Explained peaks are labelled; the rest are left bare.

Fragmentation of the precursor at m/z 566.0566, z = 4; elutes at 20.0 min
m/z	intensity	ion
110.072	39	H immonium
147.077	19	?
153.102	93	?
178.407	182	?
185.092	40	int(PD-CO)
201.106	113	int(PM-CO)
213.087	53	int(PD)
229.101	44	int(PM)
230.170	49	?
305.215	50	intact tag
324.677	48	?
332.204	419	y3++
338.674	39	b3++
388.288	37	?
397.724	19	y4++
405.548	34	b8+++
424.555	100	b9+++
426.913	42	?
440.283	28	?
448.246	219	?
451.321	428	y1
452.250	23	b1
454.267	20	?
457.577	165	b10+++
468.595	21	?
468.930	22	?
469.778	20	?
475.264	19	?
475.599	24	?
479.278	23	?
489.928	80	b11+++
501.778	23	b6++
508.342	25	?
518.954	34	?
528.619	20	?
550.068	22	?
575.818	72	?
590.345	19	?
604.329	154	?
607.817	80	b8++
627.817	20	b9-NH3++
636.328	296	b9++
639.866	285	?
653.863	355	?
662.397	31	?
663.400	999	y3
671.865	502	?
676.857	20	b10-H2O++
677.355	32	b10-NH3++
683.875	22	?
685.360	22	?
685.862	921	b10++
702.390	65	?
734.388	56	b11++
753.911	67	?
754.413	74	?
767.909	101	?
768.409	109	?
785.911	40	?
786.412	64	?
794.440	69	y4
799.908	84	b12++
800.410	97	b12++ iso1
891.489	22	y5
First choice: (+304.21)-M(+15.99)SHLGRPDGVPMPDK(+304.21)
Confidence: very high
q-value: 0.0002 | Precursor neutral mass: 2260.197 Da | Residues the ladder does not order: S2-H3, L4-R6, P7-D8, P13-D14

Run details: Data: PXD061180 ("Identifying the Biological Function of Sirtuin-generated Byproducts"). The sample originates from Homo sapiens. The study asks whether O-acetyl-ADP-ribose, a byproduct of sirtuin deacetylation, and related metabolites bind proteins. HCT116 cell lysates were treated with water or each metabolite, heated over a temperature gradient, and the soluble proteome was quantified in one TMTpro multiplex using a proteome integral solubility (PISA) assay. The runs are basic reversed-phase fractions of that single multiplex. The sample: strain: HCT116; material: cell lysate; extract: soluble fraction after 48-58 °C heat gradient; multiplexed treatments: water control, O-acetyl-ADP-ribose, ADP-ribose, nicotinamide, NAD, AMP (1 mM each). Protease: trypsin. Fragmentation: HCD; instrument: Orbitrap Fusion Lumos.